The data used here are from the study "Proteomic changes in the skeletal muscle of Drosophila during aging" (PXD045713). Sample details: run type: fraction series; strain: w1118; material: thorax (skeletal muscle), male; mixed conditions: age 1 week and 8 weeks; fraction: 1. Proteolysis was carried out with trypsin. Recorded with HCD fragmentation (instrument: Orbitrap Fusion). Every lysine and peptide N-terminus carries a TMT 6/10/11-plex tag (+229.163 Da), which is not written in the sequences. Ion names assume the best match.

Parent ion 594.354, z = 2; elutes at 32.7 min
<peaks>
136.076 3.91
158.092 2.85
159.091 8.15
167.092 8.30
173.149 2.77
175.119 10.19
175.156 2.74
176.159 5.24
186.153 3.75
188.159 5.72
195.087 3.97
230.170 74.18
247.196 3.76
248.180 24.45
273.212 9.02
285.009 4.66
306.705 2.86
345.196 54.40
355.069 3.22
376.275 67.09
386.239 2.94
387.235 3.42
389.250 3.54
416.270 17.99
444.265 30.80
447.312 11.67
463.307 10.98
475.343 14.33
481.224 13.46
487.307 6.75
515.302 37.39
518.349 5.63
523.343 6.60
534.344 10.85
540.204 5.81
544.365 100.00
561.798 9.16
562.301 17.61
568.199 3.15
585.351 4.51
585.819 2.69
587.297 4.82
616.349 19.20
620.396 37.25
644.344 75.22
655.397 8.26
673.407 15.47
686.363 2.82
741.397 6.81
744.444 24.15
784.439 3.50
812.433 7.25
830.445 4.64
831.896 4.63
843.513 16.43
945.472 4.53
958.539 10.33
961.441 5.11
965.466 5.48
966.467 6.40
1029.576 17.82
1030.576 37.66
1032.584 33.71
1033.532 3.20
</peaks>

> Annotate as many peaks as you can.
376.275: y1 +K; 447.312: y2 +A; 544.365: y3 +P; 673.407: y4 +E; 744.444: y5 +A; 843.513: y6 +V; 345.196: b1 +D; 444.265: b2 +V; 515.302: b3 +A; 644.344: b4 +E; 741.397: b5 +P; 812.433: b6 +A; 655.397: y4-18; 416.270: a2; 487.307: a3; 616.349: a4; 784.439: a6; 585.351: precursor-18^2; 230.170: cleaved tag

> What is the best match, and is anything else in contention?
DVAEPAK (99%)

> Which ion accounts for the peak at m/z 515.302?
At m/z 515.302: b3, corresponding to the first 3 residues (DVA), charge 1+.

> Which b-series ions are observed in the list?
b1, b2, b3, b4, b5 and b6.

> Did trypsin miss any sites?
None.

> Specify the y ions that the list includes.
y1, y2, y3, y4, y5 and y6.